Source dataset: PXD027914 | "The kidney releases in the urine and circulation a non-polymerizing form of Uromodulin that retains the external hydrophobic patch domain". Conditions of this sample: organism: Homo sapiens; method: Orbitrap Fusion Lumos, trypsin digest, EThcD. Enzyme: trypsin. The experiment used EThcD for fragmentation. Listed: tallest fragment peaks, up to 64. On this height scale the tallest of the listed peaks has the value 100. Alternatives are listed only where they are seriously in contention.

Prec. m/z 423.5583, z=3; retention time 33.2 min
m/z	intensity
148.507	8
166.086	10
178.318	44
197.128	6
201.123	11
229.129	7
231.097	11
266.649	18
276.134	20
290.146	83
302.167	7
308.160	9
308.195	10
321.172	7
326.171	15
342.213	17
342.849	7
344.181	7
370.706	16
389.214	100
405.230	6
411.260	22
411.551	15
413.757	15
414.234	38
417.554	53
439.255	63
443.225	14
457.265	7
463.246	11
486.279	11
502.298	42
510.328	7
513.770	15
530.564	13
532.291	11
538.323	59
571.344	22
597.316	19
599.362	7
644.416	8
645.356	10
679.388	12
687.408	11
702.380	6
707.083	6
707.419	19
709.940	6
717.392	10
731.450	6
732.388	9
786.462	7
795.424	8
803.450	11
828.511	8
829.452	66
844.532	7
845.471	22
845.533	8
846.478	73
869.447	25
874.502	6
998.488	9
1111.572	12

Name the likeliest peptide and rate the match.
ELTNAVSHELR 99%

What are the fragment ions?
- parent-H2O^3, 417.554
- c8, 869.447
- y6^2, 370.706
- b3-H2O, 326.171
- y9^2, 513.770
- c10, 1111.572
- y8^2, 463.246
- c6, 645.356
- c7, 732.388
- c9, 998.488
- z7, 795.424
- y5^2, 321.172
- y9^3, 342.849
- b3, 344.181